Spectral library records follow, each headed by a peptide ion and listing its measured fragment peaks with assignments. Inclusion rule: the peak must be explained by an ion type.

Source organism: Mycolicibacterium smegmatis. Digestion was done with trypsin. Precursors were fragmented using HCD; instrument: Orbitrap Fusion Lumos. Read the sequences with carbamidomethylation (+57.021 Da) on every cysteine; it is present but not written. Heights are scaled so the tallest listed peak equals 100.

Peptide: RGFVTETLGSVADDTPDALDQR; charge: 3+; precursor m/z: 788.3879
{159.112, 2.8} = SV-CO internal
{175.118, 9.2} = y1
{185.090, 2.3} = PD-CO internal
{187.106, 2.3} = SV internal
{213.086, 5.7} = PD internal
{217.080, 7.3} = DT internal
{284.123, 4.8} = PDA internal
{286.151, 4.2} = y2-NH3
{303.176, 52.1} = y2
{332.108, 8.4} = DDT internal
{387.199, 10.8} = b7-H2O++
{396.205, 7.6} = b7++
{403.145, 10.9} = ADDT internal
{407.705, 21.2} = y7++
{418.202, 13.5} = y3
{443.741, 18.5} = b8-H2O++
{515.767, 16.4} = b10-H2O++
{531.286, 8.5} = y4
{565.302, 9.9} = b11-H2O++
{565.803, 10.3} = b11-H2O++ isotope
{602.324, 29.7} = y5
{690.353, 15.6} = b6
{773.391, 16.3} = b7-H2O
{791.402, 26.7} = b7
{814.402, 100.0} = y7
{904.487, 24.0} = b8
{915.450, 22.6} = y8
{961.506, 18.2} = b9
{1030.523, 50.1} = b10-H2O
{1048.539, 29.7} = b10
{1119.611, 10.2} = a11
{1145.503, 22.9} = y10
{1147.609, 17.1} = b11
{1198.529, 9.6} = y11-H2O
{1216.540, 32.0} = y11
{1218.642, 10.7} = b12
{1333.668, 6.6} = b13
{1448.702, 4.0} = b14
{1531.727, 2.8} = b15-H2O
{1549.744, 5.7} = b15
Match probability: 99%